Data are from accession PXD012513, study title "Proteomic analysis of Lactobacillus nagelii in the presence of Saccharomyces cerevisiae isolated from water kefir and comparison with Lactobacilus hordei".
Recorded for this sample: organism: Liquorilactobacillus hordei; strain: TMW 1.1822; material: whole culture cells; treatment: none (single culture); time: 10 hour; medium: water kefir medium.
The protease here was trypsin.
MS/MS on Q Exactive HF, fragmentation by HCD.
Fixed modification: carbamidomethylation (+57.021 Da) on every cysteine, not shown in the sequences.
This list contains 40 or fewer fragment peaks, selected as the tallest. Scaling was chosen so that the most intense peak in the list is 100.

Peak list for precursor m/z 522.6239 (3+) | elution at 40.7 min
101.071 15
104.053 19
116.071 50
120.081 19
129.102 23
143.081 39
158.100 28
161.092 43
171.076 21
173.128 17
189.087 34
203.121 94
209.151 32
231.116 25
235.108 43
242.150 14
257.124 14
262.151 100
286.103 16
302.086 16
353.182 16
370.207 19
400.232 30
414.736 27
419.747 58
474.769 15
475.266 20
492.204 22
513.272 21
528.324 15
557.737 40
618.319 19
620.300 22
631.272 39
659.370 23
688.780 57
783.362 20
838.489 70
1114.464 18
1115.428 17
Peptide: MVQQLQPNVKPQR
Estimated confidence: fairly confident, 90%
Modified residues: none
Monoisotopic mass: 1564.8508 Da
Precursor error: -0.6 ppm
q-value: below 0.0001
Protein: Biotin carboxyl carrier protein of acetyl-CoA carboxylase (BSQ49_03620, A0A3Q8CBQ7)
Protein positions: 41-53
Organism: Liquorilactobacillus hordei
Annotation:
101.071 15 immonium Q
104.053 19 immonium M
116.071 50 unassigned
120.081 19 unassigned
129.102 23 unassigned
143.081 39 unassigned
158.100 28 unassigned
161.092 43 unassigned
171.076 21 unassigned
173.128 17 unassigned
189.087 34 unassigned
203.121 94 a2
209.151 32 unassigned
231.116 25 b2
235.108 43 unassigned
242.150 14 unassigned
257.124 14 unassigned
262.151 100 unassigned
286.103 16 unassigned
302.086 16 unassigned
353.182 16 unassigned
370.207 19 int. QQL
400.232 30 y3
414.736 27 unassigned
419.747 58 y7++
474.769 15 unassigned
475.266 20 y8-NH3++
492.204 22 unassigned
513.272 21 unassigned
528.324 15 y4
557.737 40 unassigned
618.319 19 unassigned
620.300 22 unassigned
631.272 39 unassigned
659.370 23 unassigned
688.780 57 unassigned
783.362 20 unassigned
838.489 70 y7
1114.464 18 unassigned
1115.428 17 unassigned
Likely interfering peptide: STDFSDEYKDDSR, charge 3, m/z 522.22; its peaks: 189.087 = b2 | 262.151 = y2 | 492.204 = y4 | 620.300 = y5 | 783.362 = y6 | 1114.464 = y9